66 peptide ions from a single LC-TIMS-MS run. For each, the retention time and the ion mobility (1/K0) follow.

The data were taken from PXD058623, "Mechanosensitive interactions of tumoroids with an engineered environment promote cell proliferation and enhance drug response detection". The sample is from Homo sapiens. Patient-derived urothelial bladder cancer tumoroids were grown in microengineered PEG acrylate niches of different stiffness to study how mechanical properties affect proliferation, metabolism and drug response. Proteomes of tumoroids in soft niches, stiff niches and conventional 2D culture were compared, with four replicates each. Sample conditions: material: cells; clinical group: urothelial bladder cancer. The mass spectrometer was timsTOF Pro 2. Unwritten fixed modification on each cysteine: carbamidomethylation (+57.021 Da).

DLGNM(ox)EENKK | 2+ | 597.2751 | 5.5 min | 0.851
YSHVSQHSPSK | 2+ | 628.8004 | 4.8 min | 0.873
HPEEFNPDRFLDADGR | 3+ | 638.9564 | 27.5 min | 0.810
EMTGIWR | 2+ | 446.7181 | 23.4 min | 0.758
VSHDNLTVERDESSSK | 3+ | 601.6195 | 7.7 min | 0.841
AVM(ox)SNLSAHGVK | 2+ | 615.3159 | 8.7 min | 0.923
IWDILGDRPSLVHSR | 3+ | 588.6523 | 31.4 min | 0.861
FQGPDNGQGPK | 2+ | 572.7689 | 9.0 min | 0.833
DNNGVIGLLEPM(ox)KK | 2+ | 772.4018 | 30.4 min | 1.013
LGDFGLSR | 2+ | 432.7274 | 23.2 min | 0.776
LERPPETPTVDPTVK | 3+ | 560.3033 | 17.6 min | 0.835
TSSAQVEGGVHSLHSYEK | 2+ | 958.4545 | 12.5 min | 1.201
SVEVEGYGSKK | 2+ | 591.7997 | 9.1 min | 0.891
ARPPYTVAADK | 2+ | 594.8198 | 10.3 min | 0.877
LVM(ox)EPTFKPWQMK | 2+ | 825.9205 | 28.9 min | 1.062
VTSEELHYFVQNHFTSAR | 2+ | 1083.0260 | 29.3 min | 1.192
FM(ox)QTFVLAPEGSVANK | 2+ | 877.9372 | 30.6 min | 1.064
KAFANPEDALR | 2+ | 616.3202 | 17.7 min | 0.949
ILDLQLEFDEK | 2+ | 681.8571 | 36.2 min | 0.962
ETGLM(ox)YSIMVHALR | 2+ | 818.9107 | 32.1 min | 1.089
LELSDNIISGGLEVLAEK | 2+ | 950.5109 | 42.2 min | 1.129
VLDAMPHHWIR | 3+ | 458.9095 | 21.7 min | 0.760
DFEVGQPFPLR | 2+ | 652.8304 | 35.1 min | 0.908
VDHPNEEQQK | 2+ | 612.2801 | 4.8 min | 0.857
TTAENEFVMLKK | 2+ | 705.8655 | 21.6 min | 0.977
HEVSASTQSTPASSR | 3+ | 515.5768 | 6.1 min | 0.797
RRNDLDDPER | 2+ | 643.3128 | 6.4 min | 0.888
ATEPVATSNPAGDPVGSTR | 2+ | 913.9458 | 15.3 min | 1.064
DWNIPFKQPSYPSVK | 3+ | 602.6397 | 32.5 min | 0.833
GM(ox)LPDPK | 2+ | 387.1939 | 10.1 min | 0.758
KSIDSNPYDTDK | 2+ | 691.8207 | 9.1 min | 0.941
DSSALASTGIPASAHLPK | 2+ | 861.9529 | 25.0 min | 1.069
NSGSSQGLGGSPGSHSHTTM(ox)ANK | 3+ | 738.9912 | 5.6 min | 0.894
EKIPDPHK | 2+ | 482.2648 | 6.3 min | 0.782
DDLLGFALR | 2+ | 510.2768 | 38.6 min | 0.825
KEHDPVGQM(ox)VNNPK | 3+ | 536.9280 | 6.4 min | 0.773
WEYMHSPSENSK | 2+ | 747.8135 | 14.9 min | 0.976
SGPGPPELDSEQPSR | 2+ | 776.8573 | 16.4 min | 0.969
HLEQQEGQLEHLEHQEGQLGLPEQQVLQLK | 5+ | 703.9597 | 31.6 min | 0.940
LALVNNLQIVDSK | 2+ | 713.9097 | 33.2 min | 0.988
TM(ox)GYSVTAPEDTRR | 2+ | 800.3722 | 11.8 min | 0.993
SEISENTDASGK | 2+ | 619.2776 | 7.3 min | 0.860
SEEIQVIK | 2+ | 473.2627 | 17.3 min | 0.778
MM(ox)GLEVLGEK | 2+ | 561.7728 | 27.1 min | 0.818
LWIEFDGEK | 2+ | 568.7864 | 33.6 min | 0.853
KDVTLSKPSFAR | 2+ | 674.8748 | 13.8 min | 0.947
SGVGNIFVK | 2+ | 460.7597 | 22.9 min | 0.782
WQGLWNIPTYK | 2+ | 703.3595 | 37.1 min | 0.949
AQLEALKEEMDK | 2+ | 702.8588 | 20.4 min | 0.976
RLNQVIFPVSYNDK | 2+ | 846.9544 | 28.3 min | 1.064
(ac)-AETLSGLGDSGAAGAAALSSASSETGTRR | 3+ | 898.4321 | 32.6 min | 1.150
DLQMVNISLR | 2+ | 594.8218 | 33.4 min | 0.865
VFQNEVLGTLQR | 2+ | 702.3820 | 29.8 min | 0.973
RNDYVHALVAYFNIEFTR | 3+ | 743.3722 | 42.2 min | 0.976
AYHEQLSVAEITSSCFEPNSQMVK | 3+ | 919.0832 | 37.2 min | 0.979
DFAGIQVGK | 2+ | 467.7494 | 23.9 min | 0.782
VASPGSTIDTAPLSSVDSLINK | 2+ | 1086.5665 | 37.0 min | 1.202
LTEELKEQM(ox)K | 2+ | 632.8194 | 8.6 min | 0.918
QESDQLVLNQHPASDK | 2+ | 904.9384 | 14.5 min | 1.086
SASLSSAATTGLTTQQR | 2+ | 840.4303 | 18.7 min | 1.152
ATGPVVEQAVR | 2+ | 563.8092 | 14.3 min | 0.864
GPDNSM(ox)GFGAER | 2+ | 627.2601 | 10.8 min | 0.858
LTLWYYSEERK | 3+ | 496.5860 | 28.8 min | 0.767
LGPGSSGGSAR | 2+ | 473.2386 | 6.8 min | 0.765
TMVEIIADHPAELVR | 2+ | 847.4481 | 31.3 min | 1.113
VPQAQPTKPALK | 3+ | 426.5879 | 9.6 min | 0.770